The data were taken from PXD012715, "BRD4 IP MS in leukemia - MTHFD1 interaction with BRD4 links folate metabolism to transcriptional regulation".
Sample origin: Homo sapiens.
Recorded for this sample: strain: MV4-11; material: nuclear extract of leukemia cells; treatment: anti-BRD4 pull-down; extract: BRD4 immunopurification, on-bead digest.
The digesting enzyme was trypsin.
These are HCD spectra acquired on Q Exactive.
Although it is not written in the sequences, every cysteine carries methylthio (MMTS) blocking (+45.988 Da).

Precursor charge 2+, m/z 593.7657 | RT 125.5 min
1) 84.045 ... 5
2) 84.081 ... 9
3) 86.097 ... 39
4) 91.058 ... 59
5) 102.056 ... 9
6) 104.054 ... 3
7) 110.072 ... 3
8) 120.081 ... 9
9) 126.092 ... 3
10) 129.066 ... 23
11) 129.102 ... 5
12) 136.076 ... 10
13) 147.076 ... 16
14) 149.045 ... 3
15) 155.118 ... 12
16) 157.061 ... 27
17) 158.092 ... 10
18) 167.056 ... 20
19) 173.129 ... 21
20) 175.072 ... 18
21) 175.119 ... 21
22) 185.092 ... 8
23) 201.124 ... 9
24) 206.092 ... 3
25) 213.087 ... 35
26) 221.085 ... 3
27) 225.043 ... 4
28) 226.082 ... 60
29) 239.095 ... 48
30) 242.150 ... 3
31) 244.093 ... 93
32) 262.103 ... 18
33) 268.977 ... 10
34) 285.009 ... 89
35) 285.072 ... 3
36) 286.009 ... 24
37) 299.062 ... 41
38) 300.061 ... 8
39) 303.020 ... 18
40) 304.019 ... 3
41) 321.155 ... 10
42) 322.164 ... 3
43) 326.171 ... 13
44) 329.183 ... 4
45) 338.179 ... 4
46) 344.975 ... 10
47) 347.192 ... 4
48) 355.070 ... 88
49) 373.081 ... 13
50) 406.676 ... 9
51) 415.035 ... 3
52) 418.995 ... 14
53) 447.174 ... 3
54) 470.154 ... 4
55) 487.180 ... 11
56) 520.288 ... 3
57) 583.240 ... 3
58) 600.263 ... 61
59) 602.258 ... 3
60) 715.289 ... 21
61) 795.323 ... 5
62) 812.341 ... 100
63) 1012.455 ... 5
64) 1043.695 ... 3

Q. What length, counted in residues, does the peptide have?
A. 10 amino acid residues.

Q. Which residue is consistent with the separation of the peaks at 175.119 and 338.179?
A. A residue mass of 163.063, that of tyrosine (Y), matches the observed gap of 163.060.

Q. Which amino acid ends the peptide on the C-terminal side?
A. R, arginine.

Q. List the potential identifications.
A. SSSLPDICYR [99%]

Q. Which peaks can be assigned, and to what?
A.
mz,ion
175.119,y1
338.179,y2
487.180,y3
600.263,y4
715.289,y5
812.341,y6
406.676,y6 2+
1012.455,y8
175.072,b2
262.103,b3
158.092,y1-NH3
321.155,y2-NH3
470.154,y3-NH3
583.240,y4-NH3
795.323,y6-NH3
157.061,b2-H2O
244.093,b3-H2O
147.076,a2
173.129,int. SL-CO
185.092,int. PD-CO
201.124,int. SL
213.087,int. PD
326.171,int. LPD
86.097,imm. L/I
136.076,imm. Y

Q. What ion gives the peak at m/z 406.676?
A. m/z 406.676 is assigned as y6 2+, that is, the last 6 residues (PDICYR), charge 2+.

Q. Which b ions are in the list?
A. b2 and b3.

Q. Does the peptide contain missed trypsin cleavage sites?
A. There are none.

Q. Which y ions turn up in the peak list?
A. y1, y2, y3, y4, y5, y6 and y8.